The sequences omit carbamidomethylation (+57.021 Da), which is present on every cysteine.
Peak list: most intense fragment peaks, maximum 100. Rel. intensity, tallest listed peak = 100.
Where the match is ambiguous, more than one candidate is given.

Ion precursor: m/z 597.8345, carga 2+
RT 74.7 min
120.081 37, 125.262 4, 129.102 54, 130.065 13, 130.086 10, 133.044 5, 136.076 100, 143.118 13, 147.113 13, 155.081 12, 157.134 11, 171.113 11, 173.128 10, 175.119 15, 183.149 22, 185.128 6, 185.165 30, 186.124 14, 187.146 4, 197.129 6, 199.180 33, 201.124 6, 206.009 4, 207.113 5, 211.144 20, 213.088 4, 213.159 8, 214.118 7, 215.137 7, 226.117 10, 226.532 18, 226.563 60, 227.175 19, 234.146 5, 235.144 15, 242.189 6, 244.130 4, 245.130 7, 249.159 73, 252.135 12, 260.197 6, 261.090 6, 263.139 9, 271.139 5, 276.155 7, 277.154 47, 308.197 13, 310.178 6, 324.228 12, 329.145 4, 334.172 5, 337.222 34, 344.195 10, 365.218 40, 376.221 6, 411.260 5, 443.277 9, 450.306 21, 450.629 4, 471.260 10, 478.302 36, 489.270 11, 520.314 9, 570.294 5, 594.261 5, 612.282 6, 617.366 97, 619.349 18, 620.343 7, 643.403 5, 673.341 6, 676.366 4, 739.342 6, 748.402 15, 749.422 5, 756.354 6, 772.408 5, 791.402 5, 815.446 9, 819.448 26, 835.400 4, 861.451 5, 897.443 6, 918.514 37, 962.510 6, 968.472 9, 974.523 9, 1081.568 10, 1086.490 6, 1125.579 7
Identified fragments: {"136.076": "Imm-Y", "617.366": "y5", "249.159": "a2", "129.102": "y1-H2O", "277.154": "b2", "918.514": "y8", "819.448": "y7", "748.402": "y6", "308.197": "internal PPL", "147.113": "y1", "1081.568": "y9", "130.086": "y1-NH3", "471.260": "internal PPLY", "520.314": "y4", "376.221": "b3", "310.178": "y2", "772.408": "b7"}
Interpretation: IYVAMPPLYK
Confidence: almost certain
Modified residues: none; Formula: C59H91N11O13S; Calculated monoisotopic mass: 1193.6519 Da; Intensity explained: 39%; From protein: DNA gyrase subunit B (gyrB, H9UCD7); Location: 531-540; Species: Fervidobacterium pennivorans

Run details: Material from Fervidobacterium pennivorans DSM 9078 was analysed. The sample: strain: DSM 9078; genome: CP003260. Cleaved with trypsin. Acquired on Orbitrap Exploris 480.